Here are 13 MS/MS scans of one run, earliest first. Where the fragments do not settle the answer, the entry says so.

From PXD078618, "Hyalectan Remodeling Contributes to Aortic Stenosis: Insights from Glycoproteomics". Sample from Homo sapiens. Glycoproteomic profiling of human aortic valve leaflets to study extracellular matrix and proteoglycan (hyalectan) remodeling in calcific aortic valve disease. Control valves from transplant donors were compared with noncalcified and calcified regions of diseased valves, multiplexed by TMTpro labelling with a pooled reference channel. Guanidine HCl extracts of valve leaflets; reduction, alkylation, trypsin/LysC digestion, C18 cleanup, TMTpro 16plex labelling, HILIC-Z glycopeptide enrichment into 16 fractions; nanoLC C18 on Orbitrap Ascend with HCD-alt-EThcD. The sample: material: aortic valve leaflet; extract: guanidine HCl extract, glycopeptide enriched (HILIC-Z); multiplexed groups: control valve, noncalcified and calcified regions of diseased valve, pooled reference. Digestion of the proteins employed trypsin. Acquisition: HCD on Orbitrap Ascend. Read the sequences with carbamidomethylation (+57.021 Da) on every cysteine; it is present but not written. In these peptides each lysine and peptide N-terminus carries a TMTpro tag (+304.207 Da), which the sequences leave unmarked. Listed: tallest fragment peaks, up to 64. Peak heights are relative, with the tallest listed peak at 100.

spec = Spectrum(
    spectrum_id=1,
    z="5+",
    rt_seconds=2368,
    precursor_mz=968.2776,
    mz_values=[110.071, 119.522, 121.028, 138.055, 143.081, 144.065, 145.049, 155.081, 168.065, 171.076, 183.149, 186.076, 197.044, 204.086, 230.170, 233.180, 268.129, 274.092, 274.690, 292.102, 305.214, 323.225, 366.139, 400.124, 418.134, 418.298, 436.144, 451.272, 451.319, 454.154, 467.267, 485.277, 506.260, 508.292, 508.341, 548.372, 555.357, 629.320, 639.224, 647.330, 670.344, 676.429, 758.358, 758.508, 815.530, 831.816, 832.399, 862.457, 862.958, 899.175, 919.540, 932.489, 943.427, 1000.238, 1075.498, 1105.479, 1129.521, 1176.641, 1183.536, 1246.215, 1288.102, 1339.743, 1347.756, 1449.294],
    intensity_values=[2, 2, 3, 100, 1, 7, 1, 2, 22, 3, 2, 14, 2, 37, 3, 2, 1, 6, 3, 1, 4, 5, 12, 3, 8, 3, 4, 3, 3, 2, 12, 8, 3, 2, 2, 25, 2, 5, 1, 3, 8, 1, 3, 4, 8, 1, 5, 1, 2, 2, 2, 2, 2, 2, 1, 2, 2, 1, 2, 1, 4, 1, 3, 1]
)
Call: LHINHNNLTESVGPLPK carrying about 2346 Da of N-glycan of unsettled composition 90%
Annotated peaks: 138.055: HexNAc fragment, 204.086: HexNAc, 548.372: y2, 168.065: HexNAc-2H2O, 186.076: HexNAc-H2O, 366.139: HexHexNAc, 815.530: y5, 144.065: HexNAc fragment, 758.508: y4, 305.214: tag ion, 451.319: y1, 274.690: y2²⁺, 451.272: b5-H2O²⁺, 1347.756: Y1²⁺, 418.298: b1, 155.081: internal GP, 919.540: b5, 508.292: b6-H2O²⁺, 555.357: b2, 110.071: immonium H, 1246.215: Y0²⁺, 1449.294: Y2²⁺

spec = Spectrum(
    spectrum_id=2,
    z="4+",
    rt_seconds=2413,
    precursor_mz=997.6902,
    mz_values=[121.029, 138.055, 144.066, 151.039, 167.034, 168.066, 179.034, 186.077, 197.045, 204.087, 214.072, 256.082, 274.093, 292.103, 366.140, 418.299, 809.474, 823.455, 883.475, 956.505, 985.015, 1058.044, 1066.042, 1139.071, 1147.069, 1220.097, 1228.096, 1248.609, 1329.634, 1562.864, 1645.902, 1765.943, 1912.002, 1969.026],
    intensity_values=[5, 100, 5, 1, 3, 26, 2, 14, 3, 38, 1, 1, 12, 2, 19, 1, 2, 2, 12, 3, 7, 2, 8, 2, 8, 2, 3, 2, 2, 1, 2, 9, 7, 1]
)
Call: LYLDHNN(+2424.87)LTR 90%
Mods: an N-glycan of composition HexNAc5Hex6Fuc1NeuAc1 on N7
Formula: C156[13C]7H264N24[15N]2O87
Bond coverage: 2 of 9
Annotated peaks: 138.055: HexNAc fragment, 204.087: HexNAc, 168.066: HexNAc-2H2O, 366.140: HexHexNAc, 186.077: HexNAc-H2O, 883.475: Y1²⁺, 274.093: NeuAc-H2O, 1765.943: Y1, 1066.042: Y3²⁺, 1147.069: Y4²⁺, 985.015: Y2²⁺, 1912.002: Y1+Fuc, 144.066: HexNAc fragment, 1228.096: Y5²⁺, 956.505: Y1+Fuc²⁺, 809.474: b4, 292.103: NeuAc, 1058.044: Y2+Fuc²⁺, 418.299: b1, 1969.026: Y2, 1562.864: Y0

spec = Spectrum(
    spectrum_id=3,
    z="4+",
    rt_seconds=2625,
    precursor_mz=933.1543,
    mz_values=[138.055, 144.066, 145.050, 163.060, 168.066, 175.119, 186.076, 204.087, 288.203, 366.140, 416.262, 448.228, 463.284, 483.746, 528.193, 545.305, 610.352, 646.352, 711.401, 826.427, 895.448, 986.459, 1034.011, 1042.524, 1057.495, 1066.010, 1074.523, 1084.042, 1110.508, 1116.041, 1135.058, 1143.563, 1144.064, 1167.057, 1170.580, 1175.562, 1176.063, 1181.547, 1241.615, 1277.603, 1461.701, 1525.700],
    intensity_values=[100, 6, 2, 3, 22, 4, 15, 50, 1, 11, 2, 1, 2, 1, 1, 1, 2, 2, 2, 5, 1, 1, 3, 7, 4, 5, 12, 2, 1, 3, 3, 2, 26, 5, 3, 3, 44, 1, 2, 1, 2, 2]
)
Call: GTFTDCALAN(+1581.56)M(+15.99)TEQIR 90%
Mods: an N-glycan of composition HexNAc3Hex6 on N10 and oxidation on M11
Formula: C143[13C]7H246N26[15N]2O76S2
Bond coverage: 13 of 15
Annotated peaks: 138.055: HexNAc fragment, 204.087: HexNAc, 1176.063: Y1²⁺, 168.066: HexNAc-2H2O, 186.076: HexNAc-H2O, 1074.523: y9-NH3, 366.140: HexHexNAc, 144.066: HexNAc fragment, 826.427: b5, 1057.495: b7, 175.119: y1, 1170.580: b8, 610.352: b3, 1241.615: b9, 416.262: y3, 711.401: b4, 646.352: y5, 463.284: b2, 1277.603: Y2²⁺, 986.459: b6, 545.305: y4, 528.193: Hex2HexNAc, 288.203: y2

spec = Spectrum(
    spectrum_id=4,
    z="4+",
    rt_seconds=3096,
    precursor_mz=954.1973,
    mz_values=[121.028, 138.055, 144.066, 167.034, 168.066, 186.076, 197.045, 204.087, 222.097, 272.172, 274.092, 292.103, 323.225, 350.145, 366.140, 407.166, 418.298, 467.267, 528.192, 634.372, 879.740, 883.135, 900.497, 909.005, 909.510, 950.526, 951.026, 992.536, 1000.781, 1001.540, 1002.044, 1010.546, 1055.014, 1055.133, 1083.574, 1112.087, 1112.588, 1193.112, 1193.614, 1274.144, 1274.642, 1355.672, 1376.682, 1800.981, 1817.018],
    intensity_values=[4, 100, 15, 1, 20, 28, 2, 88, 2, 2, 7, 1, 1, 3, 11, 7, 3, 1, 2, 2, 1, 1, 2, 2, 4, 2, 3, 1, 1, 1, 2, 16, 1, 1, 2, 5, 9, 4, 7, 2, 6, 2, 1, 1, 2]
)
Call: ITDIENGSLANIPR, glycosylated (about 1997 Da of glycan, composition uncertain) 90%
Annotated peaks: 138.055: HexNAc fragment, 204.087: HexNAc, 186.076: HexNAc-H2O, 168.066: HexNAc-2H2O, 1010.546: Y1²⁺, 144.066: HexNAc fragment, 366.140: HexHexNAc, 1112.588: Y2²⁺ 13C, 1193.614: Y3²⁺ 13C, 1274.642: Y4²⁺ 13C, 1112.087: Y2²⁺, 1193.112: Y3²⁺, 909.510: Y0²⁺ 13C, 418.298: b1, 634.372: b3, 272.172: y2, 1274.144: Y4²⁺, 528.192: Hex2HexNAc, 909.005: Y0²⁺, 1083.574: Y1+Fuc²⁺, 1817.018: Y0

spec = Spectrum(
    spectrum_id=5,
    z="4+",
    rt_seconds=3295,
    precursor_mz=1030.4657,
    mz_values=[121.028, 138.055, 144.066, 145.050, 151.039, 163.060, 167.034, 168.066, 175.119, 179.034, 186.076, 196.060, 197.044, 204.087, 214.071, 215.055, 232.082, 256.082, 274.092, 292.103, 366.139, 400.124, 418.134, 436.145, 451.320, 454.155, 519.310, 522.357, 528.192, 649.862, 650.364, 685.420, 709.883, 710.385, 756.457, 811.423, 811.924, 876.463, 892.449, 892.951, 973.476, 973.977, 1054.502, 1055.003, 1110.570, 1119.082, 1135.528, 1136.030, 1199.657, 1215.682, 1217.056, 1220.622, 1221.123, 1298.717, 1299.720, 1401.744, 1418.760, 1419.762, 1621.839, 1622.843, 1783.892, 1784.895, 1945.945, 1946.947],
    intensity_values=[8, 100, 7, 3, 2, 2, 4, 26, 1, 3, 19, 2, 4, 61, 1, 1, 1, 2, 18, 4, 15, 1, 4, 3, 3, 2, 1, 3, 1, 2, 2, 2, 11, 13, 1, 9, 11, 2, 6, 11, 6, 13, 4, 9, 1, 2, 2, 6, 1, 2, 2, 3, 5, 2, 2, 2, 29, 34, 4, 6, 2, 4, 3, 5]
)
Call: VDLEDFENNTAYAK with an N-glycan of about 1882 Da, composition not settled 90%
Annotated peaks: 138.055: HexNAc fragment, 204.087: HexNAc, 168.066: HexNAc-2H2O, 186.076: HexNAc-H2O, 274.092: NeuAc-H2O, 366.139: HexHexNAc, 144.066: HexNAc fragment, 1221.123: Y1²⁺ 13C, 292.103: NeuAc, 1220.622: Y1²⁺, 522.357: y2, 451.320: y1, 685.420: y3, 876.463: b5, 1119.082: Y0²⁺, 528.192: Hex2HexNAc, 519.310: b2, 756.457: y4

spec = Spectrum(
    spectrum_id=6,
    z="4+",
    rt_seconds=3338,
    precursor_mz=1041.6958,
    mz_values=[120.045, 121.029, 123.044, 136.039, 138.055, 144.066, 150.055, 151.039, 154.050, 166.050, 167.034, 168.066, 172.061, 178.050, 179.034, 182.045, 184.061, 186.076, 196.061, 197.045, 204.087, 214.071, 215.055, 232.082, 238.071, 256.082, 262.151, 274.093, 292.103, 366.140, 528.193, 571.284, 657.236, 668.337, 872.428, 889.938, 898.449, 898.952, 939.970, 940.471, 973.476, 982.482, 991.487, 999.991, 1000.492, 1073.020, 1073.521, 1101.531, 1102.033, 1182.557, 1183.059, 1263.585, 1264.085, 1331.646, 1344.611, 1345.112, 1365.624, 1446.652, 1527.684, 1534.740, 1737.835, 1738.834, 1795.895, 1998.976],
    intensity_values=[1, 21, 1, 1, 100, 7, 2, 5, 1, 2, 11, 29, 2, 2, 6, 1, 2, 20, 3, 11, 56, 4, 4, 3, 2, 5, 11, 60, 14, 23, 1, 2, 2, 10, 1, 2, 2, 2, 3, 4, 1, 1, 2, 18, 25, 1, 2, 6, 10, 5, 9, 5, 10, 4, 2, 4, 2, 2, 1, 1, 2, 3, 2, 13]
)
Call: FENQTGFPPPDSR plus an N-glycan near 2368 Da; its composition is open 90%
Annotated peaks: 138.055: HexNAc fragment, 274.093: NeuAc-H2O, 204.087: HexNAc, 168.066: HexNAc-2H2O, 1000.492: Y1²⁺ 13C, 366.140: HexHexNAc, 186.076: HexNAc-H2O, 999.991: Y1²⁺, 292.103: NeuAc, 1998.976: Y1, 262.151: y2, 1264.085: Y4²⁺ 13C, 668.337: y6, 1183.059: Y3²⁺ 13C, 144.066: HexNAc fragment, 1101.531: y10, 1182.557: Y3²⁺, 1263.585: Y4²⁺, 898.952: Y0²⁺ 13C, 1073.521: Y1+Fuc²⁺ 13C, 571.284: y5, 898.449: Y0²⁺, 1795.895: Y0, 1344.611: y12, 657.236: HexHexNAcNeuAc, 528.193: Hex2HexNAc, 1073.020: Y1+Fuc²⁺, 1534.740: b11, 973.476: y9, 872.428: y8

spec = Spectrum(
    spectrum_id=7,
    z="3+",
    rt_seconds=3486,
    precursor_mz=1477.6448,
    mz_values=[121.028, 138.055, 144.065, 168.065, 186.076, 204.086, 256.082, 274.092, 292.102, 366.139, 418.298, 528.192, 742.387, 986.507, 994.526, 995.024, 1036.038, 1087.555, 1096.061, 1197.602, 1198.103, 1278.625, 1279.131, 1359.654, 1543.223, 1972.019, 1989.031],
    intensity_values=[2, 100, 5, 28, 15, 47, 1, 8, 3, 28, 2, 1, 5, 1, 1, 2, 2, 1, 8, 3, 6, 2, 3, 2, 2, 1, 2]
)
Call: no peptide assigned

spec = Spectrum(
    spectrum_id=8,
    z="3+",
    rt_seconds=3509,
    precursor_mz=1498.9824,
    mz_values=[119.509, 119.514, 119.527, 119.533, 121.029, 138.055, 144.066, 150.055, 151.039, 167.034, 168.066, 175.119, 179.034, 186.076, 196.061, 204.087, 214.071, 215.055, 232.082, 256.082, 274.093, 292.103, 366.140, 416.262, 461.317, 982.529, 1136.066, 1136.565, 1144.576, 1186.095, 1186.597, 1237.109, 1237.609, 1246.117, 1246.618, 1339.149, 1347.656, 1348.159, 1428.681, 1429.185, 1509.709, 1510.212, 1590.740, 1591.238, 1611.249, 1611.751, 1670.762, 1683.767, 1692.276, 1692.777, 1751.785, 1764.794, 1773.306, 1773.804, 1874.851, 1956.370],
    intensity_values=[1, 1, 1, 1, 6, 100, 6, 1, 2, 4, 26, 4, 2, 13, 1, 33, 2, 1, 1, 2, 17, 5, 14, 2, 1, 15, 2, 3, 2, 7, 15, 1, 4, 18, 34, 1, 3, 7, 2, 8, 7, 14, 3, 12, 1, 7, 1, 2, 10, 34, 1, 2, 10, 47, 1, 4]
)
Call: RGTFTDCALAN(+2204.77)MTEQIR as its M+2 isotope 90%
Mods: an N-glycan of composition HexNAc4Hex5NeuAc2 on N11
Formula: C173[13C]7H295N33[15N]2O92S2
Bond coverage: 4 of 16
Annotated peaks: 138.055: HexNAc fragment, 1246.618: Y1²⁺ 13C, 204.087: HexNAc, 168.066: HexNAc-2H2O, 1246.117: Y1²⁺, 274.093: NeuAc-H2O, 982.529: b6, 1510.212: Y4²⁺ 13C, 366.140: HexHexNAc, 186.076: HexNAc-H2O, 1591.238: Y5²⁺ 13C, 1429.185: Y3²⁺ 13C, 1348.159: Y2²⁺ 13C, 1509.709: Y4²⁺, 144.066: HexNAc fragment, 292.103: NeuAc, 175.119: y1, 1347.656: Y2²⁺, 1590.740: Y5²⁺, 1428.681: Y3²⁺, 1144.576: Y0²⁺, 416.262: y3, 461.317: b1

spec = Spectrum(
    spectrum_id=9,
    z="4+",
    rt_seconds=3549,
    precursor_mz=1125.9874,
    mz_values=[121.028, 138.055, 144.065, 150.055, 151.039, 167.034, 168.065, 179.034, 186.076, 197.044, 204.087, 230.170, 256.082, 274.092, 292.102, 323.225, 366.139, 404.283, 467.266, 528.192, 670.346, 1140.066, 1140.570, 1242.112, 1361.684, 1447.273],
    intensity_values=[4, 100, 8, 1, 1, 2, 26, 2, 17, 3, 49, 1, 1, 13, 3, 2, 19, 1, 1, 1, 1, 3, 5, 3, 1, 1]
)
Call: unknown

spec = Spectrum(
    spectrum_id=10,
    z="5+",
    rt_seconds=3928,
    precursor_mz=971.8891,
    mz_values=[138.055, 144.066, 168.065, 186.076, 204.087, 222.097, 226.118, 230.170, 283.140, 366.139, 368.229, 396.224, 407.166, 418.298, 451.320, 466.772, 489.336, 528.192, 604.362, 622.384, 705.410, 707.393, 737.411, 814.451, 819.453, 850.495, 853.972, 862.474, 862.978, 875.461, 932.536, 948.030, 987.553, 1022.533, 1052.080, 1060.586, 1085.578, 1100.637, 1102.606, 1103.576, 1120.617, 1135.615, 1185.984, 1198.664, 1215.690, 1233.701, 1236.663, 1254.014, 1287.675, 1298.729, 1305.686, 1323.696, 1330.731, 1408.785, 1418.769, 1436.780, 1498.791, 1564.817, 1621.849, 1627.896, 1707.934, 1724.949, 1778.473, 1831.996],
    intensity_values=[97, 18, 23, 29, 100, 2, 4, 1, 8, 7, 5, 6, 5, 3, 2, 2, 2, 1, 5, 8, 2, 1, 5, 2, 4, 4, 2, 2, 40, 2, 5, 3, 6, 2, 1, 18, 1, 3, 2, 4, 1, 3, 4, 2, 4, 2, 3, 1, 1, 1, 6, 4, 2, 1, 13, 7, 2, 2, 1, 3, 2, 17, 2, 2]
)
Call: unknown

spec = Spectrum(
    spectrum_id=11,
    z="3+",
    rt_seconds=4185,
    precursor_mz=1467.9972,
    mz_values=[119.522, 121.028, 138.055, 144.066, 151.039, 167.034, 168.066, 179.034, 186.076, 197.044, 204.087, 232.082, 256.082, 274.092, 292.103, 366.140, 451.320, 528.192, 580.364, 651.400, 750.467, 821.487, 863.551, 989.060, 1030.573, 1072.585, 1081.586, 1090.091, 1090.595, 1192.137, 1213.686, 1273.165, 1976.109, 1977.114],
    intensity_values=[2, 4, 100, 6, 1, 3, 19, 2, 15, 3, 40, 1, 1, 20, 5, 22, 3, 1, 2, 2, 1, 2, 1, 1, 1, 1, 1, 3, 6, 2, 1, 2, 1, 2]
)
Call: NMTLFSDLVAEK, glycosylated (about 2426 Da of glycan, composition uncertain) 90%
Annotated peaks: 138.055: HexNAc fragment, 204.087: HexNAc, 366.140: HexHexNAc, 168.066: HexNAc-2H2O, 186.076: HexNAc-H2O, 1090.595: Y1²⁺ 13C, 144.066: HexNAc fragment, 451.320: y1, 1090.091: Y1²⁺, 651.400: y3, 1977.114: Y0 13C, 580.364: y2, 863.551: y5, 528.192: Hex2HexNAc, 750.467: y4, 1976.109: Y0

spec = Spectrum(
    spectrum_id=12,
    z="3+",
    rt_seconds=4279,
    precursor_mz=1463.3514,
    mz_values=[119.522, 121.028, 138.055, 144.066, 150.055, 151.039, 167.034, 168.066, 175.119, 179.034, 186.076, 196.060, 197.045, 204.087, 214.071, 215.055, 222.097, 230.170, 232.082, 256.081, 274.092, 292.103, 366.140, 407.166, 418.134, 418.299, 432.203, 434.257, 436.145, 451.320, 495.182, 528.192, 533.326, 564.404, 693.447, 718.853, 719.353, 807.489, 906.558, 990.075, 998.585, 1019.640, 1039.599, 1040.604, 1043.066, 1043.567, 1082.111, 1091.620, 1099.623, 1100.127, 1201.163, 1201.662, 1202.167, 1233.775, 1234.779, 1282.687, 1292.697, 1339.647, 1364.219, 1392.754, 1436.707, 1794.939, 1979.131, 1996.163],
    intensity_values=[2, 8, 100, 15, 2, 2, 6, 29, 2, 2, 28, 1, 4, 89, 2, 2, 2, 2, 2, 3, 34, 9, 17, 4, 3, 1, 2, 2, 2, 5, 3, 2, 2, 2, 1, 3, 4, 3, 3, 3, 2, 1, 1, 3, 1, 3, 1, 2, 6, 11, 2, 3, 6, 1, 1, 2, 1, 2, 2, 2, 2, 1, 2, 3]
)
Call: EVNDTLLVNELK plus an N-glycan near 2393 Da; its composition is open 90%
Annotated peaks: 138.055: HexNAc fragment, 204.087: HexNAc, 274.092: NeuAc-H2O, 168.066: HexNAc-2H2O, 186.076: HexNAc-H2O, 366.140: HexHexNAc, 144.066: HexNAc fragment, 1100.127: Y1²⁺ 13C, 292.103: NeuAc, 1099.623: Y1²⁺, 1202.167: Y2²⁺ 13C2, 451.320: y1, 807.489: y4, 906.558: y5, 1201.662: Y2²⁺ 13C, 434.257: b1, 533.326: b2, 564.404: y2, 528.192: Hex2HexNAc, 1201.163: Y2²⁺, 1234.779: y8 13C, 1019.640: y6, 1233.775: y8, 693.447: y3

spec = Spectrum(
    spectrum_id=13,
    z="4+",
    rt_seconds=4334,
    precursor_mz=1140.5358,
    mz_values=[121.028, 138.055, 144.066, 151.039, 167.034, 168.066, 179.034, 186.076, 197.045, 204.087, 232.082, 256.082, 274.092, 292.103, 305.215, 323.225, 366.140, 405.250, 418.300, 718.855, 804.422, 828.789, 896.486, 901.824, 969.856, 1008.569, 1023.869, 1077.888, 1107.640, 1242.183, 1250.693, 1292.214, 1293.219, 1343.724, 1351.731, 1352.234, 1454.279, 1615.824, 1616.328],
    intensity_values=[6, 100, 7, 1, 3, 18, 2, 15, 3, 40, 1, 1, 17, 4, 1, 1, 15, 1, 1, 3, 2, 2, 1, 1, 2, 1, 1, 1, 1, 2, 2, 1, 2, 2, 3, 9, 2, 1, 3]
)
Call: no confident match